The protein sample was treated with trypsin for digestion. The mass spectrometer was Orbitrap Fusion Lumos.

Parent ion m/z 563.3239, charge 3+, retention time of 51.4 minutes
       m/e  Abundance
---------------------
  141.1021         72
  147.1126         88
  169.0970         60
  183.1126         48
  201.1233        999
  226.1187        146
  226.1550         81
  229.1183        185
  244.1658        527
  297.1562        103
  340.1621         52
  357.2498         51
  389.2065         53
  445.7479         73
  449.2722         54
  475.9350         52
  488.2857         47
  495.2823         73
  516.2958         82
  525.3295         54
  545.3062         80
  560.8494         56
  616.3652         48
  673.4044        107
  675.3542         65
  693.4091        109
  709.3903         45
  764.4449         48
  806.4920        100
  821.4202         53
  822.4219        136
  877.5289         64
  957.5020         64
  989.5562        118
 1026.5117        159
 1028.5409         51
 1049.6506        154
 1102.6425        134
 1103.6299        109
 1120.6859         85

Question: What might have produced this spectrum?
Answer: DINPQAPVHFLVIPK, firm, 99%

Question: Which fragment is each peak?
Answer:
y1	147.1126
y2	244.1658
y3	357.2498
y9	1049.6506
y9^2	525.3295
y10	1120.6859
y10^2	560.8494
y12^2	673.4044
y12^3	449.2722
b2	229.1183
y2-H2O	226.1550
y11-NH3^2	616.3652
a2	201.1233
internal-AP-CO	141.1021
internal-AP	169.0970
internal-PQ	226.1187
internal-PQA	297.1562
internal-NPQ	340.1621
internal-PVHFLV	693.4091